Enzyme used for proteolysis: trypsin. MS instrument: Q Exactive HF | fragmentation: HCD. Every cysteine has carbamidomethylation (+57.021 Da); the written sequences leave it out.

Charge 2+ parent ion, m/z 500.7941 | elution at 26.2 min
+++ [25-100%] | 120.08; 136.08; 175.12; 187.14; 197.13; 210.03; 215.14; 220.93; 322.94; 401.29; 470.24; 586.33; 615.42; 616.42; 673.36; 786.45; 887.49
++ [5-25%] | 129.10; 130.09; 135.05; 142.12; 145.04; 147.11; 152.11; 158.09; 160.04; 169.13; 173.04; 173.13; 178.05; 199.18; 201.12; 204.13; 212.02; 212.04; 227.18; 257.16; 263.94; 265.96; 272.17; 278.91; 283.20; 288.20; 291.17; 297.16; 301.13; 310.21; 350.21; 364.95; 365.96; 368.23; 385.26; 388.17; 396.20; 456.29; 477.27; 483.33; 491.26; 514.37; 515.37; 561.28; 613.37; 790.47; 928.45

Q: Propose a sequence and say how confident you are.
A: LTLSSNPLR - very high, 99%

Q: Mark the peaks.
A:
  673.36 y6
  786.45 y7
  175.12 y1
  187.14 a2
  215.14 b2
  197.13 b2-H2O
  887.49 y8
  586.33 y5
  385.26 y3
  288.20 y2
  158.09 y1-NH3
  310.21 b3-H2O
  368.23 y3-NH3

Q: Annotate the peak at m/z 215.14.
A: The peak at m/z 215.14 belongs to b2, i.e. the first 2 residues (LT), charge 1+.

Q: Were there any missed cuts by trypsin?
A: There are none.

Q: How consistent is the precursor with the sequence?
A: Against the calculated m/z of 500.7929, the error is +2.3 ppm.